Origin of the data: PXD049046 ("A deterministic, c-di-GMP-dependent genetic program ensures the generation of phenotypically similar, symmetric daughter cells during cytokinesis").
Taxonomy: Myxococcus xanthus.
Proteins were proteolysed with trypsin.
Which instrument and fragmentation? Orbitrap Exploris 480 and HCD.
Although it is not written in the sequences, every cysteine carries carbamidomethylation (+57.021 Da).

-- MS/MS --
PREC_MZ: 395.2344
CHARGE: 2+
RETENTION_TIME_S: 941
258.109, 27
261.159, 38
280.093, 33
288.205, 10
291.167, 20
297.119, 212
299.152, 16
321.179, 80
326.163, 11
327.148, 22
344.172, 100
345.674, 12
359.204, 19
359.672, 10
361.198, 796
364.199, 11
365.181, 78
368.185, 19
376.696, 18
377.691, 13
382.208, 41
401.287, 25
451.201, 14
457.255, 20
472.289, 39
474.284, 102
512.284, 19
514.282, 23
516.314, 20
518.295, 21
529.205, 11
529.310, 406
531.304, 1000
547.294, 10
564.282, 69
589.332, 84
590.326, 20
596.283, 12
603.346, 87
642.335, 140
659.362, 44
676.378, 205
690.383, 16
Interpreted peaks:
b2: 261.159
y4: 472.289
y5-17: 512.284
y5: 529.310
y6-17: 659.362
y6: 676.378
Best match: IFGPVTR (weak); or LFGISPR (very weak)
More than one peptide fits the precursor and some of the fragments.
Measured neutral mass: 788.454 Da